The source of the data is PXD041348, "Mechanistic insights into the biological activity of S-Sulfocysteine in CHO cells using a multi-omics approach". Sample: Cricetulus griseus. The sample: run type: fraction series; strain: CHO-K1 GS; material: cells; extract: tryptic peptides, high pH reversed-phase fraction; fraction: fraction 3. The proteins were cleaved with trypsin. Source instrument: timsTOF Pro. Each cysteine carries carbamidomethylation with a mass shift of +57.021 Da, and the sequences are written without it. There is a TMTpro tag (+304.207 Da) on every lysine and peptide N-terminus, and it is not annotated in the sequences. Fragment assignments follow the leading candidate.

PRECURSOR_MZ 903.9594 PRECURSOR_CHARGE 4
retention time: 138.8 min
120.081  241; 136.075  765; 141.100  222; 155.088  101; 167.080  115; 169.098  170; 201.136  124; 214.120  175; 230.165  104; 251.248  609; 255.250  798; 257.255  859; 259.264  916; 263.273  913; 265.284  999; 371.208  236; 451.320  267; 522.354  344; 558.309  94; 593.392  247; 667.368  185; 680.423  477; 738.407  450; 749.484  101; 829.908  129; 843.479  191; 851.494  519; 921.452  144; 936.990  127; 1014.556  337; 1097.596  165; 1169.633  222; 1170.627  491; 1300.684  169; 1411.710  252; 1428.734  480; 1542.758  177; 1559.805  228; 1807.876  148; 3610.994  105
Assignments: y1 451.320, y2 522.354, y3 593.392, y4 680.423, y5 843.479, y8 1170.627, b3 667.368, b4 738.407, b5 851.494, b6 1014.556, b9 1300.684, b10 1428.734, b11 1559.805, b7-H2O 1097.596, b10-NH3 1411.710, b11-NH3 1542.758, internal PA-CO 141.100, internal PA 169.098, imm(F) 120.081, imm(Y) 136.075
Shortlist:
1) SFQALYTANQMVNVCDPAQPETYSAAK: 99%
Modifications: only the fixed ones; Calculated monoisotopic mass: 3611.7886 Da; Error: +5.5 ppm; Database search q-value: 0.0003; Measured neutral mass: 3611.808 Da; Stretches of unproven order: S1-Q3, T7-N9, V12-Q19, P20-T22